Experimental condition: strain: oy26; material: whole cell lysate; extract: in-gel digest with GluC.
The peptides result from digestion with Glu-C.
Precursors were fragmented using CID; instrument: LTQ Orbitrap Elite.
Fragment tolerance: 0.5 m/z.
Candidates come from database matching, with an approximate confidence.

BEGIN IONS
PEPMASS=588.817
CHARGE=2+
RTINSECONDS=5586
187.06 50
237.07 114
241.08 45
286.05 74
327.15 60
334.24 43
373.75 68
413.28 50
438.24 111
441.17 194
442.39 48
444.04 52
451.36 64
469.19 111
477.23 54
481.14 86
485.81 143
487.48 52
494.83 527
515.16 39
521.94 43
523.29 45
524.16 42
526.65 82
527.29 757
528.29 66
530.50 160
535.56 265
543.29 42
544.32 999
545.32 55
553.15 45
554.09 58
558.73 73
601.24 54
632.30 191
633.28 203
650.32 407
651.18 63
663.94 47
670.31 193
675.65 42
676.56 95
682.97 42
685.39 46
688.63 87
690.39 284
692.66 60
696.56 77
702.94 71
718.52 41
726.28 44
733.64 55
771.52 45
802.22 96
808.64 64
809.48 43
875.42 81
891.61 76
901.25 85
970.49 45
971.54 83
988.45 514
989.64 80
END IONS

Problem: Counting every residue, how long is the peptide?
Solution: It contains 11 residues.

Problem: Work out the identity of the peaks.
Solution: y5 = 527.29 | y6 = 690.39 | b2 = 187.06 | b6 = 650.32 | b8 = 875.42 | b9 = 988.45 | y4-17 = 413.28 | b5-18 = 469.19 | b6-18 = 632.30 | b6-17 = 633.28 | b9-18 = 970.49 | b9-17 = 971.54 | y5 M+1 = 528.29 | b6 M+1 = 651.18 | b9 M+1 = 989.64

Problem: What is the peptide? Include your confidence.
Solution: SVVSNYPQLVA 99%

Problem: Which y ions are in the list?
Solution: y5 and y6.

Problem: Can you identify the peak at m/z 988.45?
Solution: At m/z 988.45: b9, corresponding to the first 9 residues (SVVSNYPQL), charge 1+.

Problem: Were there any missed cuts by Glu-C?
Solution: None.

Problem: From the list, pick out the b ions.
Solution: b2, b6, b8 and b9.